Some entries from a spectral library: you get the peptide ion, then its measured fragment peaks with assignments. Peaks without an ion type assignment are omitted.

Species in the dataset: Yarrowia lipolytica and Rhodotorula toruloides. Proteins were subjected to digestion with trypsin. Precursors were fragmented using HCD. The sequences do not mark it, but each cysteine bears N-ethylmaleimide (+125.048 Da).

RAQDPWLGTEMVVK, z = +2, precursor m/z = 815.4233
[
129.10 (rel. int. 9) "y1-H2O"
130.09 (rel. int. 8) "y1-NH3"
147.11 (rel. int. 22) "y1"
159.09 (rel. int. 3) "Imm-W"
246.18 (rel. int. 29) "y2"
345.25 (rel. int. 9) "y3"
434.22 (rel. int. 6) "b7²⁺"
462.74 (rel. int. 8) "b8²⁺"
471.23 (rel. int. 100) "b4"
476.29 (rel. int. 7) "y4"
504.25 (rel. int. 11) "b9-H2O²⁺"
513.27 (rel. int. 6) "b9²⁺"
568.78 (rel. int. 31) "b10-H2O²⁺"
577.78 (rel. int. 23) "b10²⁺"
643.30 (rel. int. 10) "b11²⁺"
692.84 (rel. int. 12) "b12²⁺"
754.36 (rel. int. 14) "b6"
763.39 (rel. int. 6) "y7"
806.42 (rel. int. 9) "prec-H2O²⁺"
806.91 (rel. int. 12) "prec-NH3²⁺"
867.44 (rel. int. 19) "b7"
1007.50 (rel. int. 7) "b9-H2O"
1025.52 (rel. int. 7) "b9"
1154.56 (rel. int. 47) "b10"
1159.62 (rel. int. 72) "y10"
1285.60 (rel. int. 41) "b11"
1356.68 (rel. int. 19) "a12"
1384.67 (rel. int. 43) "b12"
1455.73 (rel. int. 8) "y13-H2O"
1483.74 (rel. int. 22) "b13"
]
Estimated confidence: very high

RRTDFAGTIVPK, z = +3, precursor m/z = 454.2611
[
120.08 (rel. int. 2) "Imm-F"
129.10 (rel. int. 12) "y1-H2O"
130.09 (rel. int. 3) "y1-NH3"
147.11 (rel. int. 12) "y1"
215.14 (rel. int. 3) "int. TI"
226.15 (rel. int. 15) "y2-H2O"
227.14 (rel. int. 2) "y2-NH3"
244.16 (rel. int. 63) "y2"
265.14 (rel. int. 26) "b4²⁺"
338.68 (rel. int. 2) "b5²⁺"
343.23 (rel. int. 2) "y3"
374.20 (rel. int. 1) "b6²⁺"
402.71 (rel. int. 3) "b7²⁺"
444.23 (rel. int. 11) "b8-H2O²⁺"
500.77 (rel. int. 11) "b9-H2O²⁺"
509.77 (rel. int. 100) "b9²⁺"
512.26 (rel. int. 2) "b4-NH3"
529.29 (rel. int. 3) "b4"
559.31 (rel. int. 96) "b10²⁺"
614.39 (rel. int. 1) "y6"
659.32 (rel. int. 2) "b5-NH3"
832.50 (rel. int. 4) "y8"
887.45 (rel. int. 5) "b8-H2O"
888.43 (rel. int. 2) "b8-NH3"
905.45 (rel. int. 2) "b8"
990.55 (rel. int. 2) "a9"
1001.52 (rel. int. 1) "b9-NH3"
1018.54 (rel. int. 7) "b9"
]
Estimated confidence: very high